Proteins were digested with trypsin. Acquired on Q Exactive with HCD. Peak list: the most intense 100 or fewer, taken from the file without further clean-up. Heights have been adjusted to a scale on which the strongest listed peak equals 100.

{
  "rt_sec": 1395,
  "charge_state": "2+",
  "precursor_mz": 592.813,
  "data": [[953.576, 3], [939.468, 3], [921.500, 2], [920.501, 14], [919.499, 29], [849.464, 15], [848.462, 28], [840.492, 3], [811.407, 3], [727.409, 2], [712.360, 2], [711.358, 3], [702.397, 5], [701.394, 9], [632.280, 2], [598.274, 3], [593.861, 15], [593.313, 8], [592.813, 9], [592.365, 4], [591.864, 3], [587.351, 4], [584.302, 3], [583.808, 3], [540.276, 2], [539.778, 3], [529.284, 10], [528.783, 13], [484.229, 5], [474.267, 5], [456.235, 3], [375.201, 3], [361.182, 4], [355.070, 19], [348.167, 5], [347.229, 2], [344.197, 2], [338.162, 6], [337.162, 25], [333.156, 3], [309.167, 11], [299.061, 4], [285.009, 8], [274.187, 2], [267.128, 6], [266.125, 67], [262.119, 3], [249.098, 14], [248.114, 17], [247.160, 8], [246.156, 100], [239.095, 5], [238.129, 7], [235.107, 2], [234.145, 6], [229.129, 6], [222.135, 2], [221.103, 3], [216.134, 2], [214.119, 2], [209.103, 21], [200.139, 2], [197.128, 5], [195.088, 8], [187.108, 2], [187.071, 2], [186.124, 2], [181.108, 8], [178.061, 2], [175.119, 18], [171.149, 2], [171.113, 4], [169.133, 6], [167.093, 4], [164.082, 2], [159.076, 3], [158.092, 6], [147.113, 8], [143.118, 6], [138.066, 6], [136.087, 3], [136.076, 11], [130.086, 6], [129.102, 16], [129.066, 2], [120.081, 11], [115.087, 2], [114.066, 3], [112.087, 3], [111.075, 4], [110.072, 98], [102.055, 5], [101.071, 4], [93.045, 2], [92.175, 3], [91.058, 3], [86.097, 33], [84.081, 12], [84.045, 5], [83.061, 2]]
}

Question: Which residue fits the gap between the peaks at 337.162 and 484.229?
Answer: The observed gap, 147.067, agrees with the residue mass of phenylalanine (F), 147.068.

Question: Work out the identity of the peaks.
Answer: 246.156 [y2]; 110.072 [immonium H]; 266.125 [b3]; 86.097 [immonium L/I]; 919.499 [y8]; 848.462 [y7]; 337.162 [b4]; 209.103 [internal HA]; 175.119 [y1]; 248.114 [b3-H2O]; 849.464 [y7 isotope]; 920.501 [y8 isotope]; 528.783 [y9^2]; 309.167 [a4]; 120.081 [immonium F]; 529.284 [y9^2 isotope]; 592.813 [parent^2]; 701.394 [y6]; 195.088 [internal GH]; 181.108 [internal HA-CO]; 593.313 [parent^2 isotope]; 247.160 [y2 isotope]; 238.129 [a3]; 338.162 [b4 isotope]; 158.092 [y1-NH3]; 267.128 [b3 isotope]; 229.129 [y2-NH3]; 474.267 [y4]; 702.397 [y6 isotope]; 484.229 [b5]; 111.075 [immonium H isotope]; 101.071 [a2]; 167.093 [internal GH-CO]; 361.182 [y3]; 587.351 [y5]; 583.808 [parent-H2O^2]; 456.235 [a5]; 584.302 [parent-NH3^2]; 711.358 [b7]; 262.119 [internal FN]; 112.087 [immonium R-NH3]; 939.468 [b9]; 159.076 [internal DA-CO]; 598.274 [b6]; 333.156 [internal AFN]; 375.201 [internal FNL]; 921.500 [y8 2nd isotope]; 187.071 [internal DA]; 129.066 [b2]; 712.360 [b7 isotope]

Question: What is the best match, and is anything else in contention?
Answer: AGHAFNLLDAR
Estimated confidence: confident

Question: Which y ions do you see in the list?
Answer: y1, y2, y3, y4, y5, y6, y7, y8 and y9.

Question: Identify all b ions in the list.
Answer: b2, b3, b4, b5, b6, b7 and b9.

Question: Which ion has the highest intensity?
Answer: Peak m/z 246.156 -> y2: the last 2 residues (AR), charge 1+.

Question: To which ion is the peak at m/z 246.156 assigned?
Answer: m/z 246.156 is identified as y2, representing the last 2 residues (AR), charge 1+.